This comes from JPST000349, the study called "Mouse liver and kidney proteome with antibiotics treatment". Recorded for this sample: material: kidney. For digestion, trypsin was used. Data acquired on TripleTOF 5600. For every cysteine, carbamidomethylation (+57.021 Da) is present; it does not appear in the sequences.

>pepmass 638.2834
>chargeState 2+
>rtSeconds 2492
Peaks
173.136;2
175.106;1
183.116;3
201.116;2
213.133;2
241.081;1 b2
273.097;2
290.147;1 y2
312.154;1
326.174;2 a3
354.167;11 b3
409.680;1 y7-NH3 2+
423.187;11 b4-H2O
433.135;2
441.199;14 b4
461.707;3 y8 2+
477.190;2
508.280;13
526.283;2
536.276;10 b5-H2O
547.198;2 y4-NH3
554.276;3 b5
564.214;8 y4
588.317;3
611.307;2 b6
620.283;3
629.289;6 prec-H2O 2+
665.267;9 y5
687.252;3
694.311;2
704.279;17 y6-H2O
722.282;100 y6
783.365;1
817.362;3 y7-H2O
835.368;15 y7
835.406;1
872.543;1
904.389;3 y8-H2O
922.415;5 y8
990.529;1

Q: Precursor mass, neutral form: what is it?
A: Neutral mass = 2 × (m/z − 1.00728) = 1274.552 Da.

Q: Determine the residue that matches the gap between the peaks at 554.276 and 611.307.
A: The gap equals 57.031 and corresponds to glycine (G), which has a residue mass of 57.021.

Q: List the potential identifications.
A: [-17.0265]-QELSIGTNCDR
How sure: near certain